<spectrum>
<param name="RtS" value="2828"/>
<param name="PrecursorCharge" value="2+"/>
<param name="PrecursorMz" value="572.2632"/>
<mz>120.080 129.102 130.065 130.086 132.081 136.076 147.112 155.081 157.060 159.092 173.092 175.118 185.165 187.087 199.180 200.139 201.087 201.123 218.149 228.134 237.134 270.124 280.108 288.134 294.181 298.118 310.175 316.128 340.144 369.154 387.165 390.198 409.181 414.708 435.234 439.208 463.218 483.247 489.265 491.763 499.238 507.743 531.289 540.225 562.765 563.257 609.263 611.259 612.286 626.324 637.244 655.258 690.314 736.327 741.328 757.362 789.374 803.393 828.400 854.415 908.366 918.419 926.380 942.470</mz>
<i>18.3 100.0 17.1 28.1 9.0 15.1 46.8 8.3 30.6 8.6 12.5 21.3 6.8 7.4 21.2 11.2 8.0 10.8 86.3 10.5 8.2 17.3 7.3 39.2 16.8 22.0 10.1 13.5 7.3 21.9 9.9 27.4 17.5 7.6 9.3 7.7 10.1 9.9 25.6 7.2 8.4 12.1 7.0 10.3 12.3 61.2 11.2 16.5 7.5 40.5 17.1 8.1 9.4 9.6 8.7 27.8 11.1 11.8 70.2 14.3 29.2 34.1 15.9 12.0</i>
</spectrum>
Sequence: EWAMHVGDAK
Assignment confidence: 99%
Formula: C50H74N14O15S
Monoisotopic mass: 1142.5179 Da
Precursor error: -5.3 ppm
Assigned peaks:
129.102: y1-H2O
218.149: y2
828.400: y8
563.257: precursor-H2O++
147.112: y1
626.324: y6
288.134: a2
908.366: b8-H2O
130.086: y1-NH3
757.362: y7
390.198: y4
489.265: y5
298.118: b2-H2O
369.154: b3-H2O
409.181: HVGD internal
926.380: b8
316.128: b2
507.743: y9++
200.139: y2-H2O
201.123: y2-NH3
387.165: b3
736.327: b6-H2O
159.092: W immonium
237.134: HV internal
655.258: b5
439.208: AMHV internal
414.708: y8++
340.144: AMH internal

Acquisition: Species sampled: Cricetulus griseus. Sample details: strain: CHO-K1 (monoclonal antibody producing); material: cells; medium: SFM-II; treatment: temperature shift to 31 °C. Proteolysis was carried out with trypsin. Mass spectrometer Orbitrap Eclipse, fragmentation HCD.